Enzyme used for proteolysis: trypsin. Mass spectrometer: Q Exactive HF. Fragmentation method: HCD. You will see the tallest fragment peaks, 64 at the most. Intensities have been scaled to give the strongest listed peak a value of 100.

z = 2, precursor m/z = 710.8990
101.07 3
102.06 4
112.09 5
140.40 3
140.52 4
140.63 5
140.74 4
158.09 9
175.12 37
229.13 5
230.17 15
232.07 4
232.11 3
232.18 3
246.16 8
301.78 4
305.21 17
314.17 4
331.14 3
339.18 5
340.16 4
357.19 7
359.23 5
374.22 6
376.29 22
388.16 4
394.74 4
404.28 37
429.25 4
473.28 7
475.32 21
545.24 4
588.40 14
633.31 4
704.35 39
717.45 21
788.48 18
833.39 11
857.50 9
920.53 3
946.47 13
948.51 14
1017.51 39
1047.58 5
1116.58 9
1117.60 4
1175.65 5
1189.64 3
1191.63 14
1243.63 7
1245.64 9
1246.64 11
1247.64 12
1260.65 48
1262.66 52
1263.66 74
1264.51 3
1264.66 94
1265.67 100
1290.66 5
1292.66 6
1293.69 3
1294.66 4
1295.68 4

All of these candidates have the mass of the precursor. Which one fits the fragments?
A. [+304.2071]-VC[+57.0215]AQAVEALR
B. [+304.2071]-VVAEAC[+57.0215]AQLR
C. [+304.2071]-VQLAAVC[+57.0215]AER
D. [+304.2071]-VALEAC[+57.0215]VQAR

D - [+304.2071]-VALEAC[+57.0215]VQAR.

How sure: 0.99
What each peak is: y1 (175.12); y2 (246.16); y3 (374.22); y4 (473.28); y5 (633.31); y6 (704.35); y7 (833.39); y8 (946.47); y9 (1017.51); b1 (404.28); b2 (475.32); b3 (588.40); b4 (717.45); b5 (788.48); b6 (948.51); b7 (1047.58); b8 (1175.65); y1-NH3 (158.09); y2-NH3 (229.13); y3-NH3 (357.19); a1 (376.29); int. ALE (314.17); int. AC[+57.0215]V (331.14); int. C[+57.0215]VQ (388.16); imm Q (101.07); imm E (102.06); imm R-NH3 (112.09); intact tag (305.21)